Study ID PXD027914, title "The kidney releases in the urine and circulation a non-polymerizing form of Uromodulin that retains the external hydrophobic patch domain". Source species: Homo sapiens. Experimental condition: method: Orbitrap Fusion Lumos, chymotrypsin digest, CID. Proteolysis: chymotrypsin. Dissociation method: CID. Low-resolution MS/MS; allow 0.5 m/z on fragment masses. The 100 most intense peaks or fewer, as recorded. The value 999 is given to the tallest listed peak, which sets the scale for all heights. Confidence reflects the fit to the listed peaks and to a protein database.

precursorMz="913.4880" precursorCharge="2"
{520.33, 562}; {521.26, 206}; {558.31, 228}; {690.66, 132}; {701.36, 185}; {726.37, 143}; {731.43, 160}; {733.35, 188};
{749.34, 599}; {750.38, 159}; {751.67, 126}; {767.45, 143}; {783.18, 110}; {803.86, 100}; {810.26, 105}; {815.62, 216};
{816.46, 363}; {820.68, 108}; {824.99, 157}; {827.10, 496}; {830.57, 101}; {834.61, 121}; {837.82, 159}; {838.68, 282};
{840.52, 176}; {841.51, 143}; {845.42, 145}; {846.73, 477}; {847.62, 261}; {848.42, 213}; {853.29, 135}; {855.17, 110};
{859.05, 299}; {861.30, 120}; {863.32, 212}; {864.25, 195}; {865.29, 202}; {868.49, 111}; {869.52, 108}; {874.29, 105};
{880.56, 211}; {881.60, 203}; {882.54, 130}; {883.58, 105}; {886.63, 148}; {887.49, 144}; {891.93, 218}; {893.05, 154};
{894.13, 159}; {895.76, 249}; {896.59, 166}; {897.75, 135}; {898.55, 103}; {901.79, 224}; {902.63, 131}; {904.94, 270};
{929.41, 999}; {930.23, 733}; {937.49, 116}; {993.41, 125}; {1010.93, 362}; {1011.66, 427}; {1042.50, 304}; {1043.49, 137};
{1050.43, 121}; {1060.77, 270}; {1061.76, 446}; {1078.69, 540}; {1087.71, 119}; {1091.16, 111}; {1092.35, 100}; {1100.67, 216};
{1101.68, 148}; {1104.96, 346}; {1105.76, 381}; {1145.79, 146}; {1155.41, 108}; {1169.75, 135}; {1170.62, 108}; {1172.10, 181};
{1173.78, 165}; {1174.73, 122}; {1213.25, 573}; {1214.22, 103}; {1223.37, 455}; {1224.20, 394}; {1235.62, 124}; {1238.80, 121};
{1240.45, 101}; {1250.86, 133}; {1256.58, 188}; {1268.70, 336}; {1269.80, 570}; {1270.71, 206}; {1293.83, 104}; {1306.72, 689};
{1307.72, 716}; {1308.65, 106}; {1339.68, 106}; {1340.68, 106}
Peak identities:
| m/z | ion |
|---|---|
| 520.33 | y_5 |
| 1100.67 | y_11 |
| 1268.70 | y_13 |
| 1339.68 | y_14 |
| 558.31 | b_6 |
| 726.37 | b_8 |
| 993.41 | b_11 |
| 1235.62 | b_13 |
| 1306.72 | b_14 |
| 521.26 | y_5+i |
| 1101.68 | y_11+i |
| 1340.68 | y_14+i |
Potential peptides:
1) SKEAAAPAPIGELAPGSFL, 0.99
Modified residues: none | Theoretical neutral mass: 1824.9622 Da | Precursor mass error: -0.4 ppm | Matched intensity: 13% | Bonds covered: 6 of 18 | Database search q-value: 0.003 | Protein: Putative protein-lysine deacylase ABHD14B (ABHD14B, Q96IU4) | Protein positions: 75-93 | Organism: Homo sapiens | Neutral mass: 1824.961 Da